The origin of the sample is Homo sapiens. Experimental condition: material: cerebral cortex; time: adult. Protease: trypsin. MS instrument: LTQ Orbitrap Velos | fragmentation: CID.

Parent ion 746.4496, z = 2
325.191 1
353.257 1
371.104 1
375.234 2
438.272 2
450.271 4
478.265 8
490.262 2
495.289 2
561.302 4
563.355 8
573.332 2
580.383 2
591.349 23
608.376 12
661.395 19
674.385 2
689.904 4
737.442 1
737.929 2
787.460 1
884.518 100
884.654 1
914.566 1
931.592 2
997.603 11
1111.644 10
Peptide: LGPLNIPLLADVTR (confidence 99%)
PTMs: none
From protein: Peroxiredoxin-2 (PRDX2, P32119)
Taxon: Homo sapiens
Residues whose order the peaks leave open: P3-L4, V12-R14
Labelled peaks: 375.23 [y3+]; 490.26 [y4+]; 561.30 [y5+]; 674.39 [y6+]; 787.46 [y7+]; 884.52 [y8+]; 997.60 [y9+]; 1111.64 [y10+]; 661.40 [y12++]; 689.90 [y13++]; 495.29 [b5+]; 608.38 [b6+]; 931.59 [b9+]; 478.27 [b5-NH3+]; 591.35 [b6-NH3+]; 914.57 [b9-NH3+]; 580.38 [a6+]; 737.44 [parent-H2O++]; 737.93 [parent-NH3++]; 438.27 [internal-PLNI]